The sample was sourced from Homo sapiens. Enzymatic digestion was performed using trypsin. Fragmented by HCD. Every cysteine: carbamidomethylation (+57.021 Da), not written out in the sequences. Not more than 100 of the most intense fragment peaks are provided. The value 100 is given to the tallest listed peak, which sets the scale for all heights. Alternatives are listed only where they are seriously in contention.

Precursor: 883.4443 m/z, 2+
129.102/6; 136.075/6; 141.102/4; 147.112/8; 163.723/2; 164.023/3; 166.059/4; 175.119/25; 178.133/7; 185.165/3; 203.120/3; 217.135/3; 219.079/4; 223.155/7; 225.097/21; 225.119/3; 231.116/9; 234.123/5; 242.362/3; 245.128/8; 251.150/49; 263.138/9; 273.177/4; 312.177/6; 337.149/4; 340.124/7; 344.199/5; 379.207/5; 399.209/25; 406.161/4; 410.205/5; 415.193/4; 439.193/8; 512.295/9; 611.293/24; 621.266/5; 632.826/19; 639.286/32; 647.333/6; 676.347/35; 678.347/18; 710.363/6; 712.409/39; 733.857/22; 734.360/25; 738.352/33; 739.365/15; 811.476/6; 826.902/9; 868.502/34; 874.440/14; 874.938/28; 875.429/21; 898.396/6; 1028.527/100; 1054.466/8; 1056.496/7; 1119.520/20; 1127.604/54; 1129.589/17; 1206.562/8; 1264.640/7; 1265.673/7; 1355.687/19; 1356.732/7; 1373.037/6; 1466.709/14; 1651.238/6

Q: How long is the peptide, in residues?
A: The peptide is 15 residues long.

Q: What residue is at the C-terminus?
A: R = arginine.

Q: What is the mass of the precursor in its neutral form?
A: 1764.874 Da, i.e. (m/z − 1.00728) × 2.

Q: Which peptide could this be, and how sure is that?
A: LWDSHVCGVSLLSHR
Chance of being right: 99%

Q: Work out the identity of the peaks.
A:
1028.527  y9
1127.604  y10
712.409  y6
676.347  y12++
868.502  y8
738.352  b6
639.286  b5
874.938  prec-NH3++
175.119  y1
734.360  y13++ isotope
399.209  y3
611.293  a5
733.857  y13++
225.097  int(SH)
632.826  y11++
874.440  prec-H2O++
1466.709  y13
512.295  y4
826.902  y14++
1054.466  b9
439.193  int(DSHV)
340.124  int(DSH)
1264.640  y11
811.476  y7
312.177  y2
710.363  a6
898.396  b7
621.266  b5-H2O
415.193  b3

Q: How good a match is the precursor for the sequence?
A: Error in ppm: +0.6 (calculated m/z 883.4438).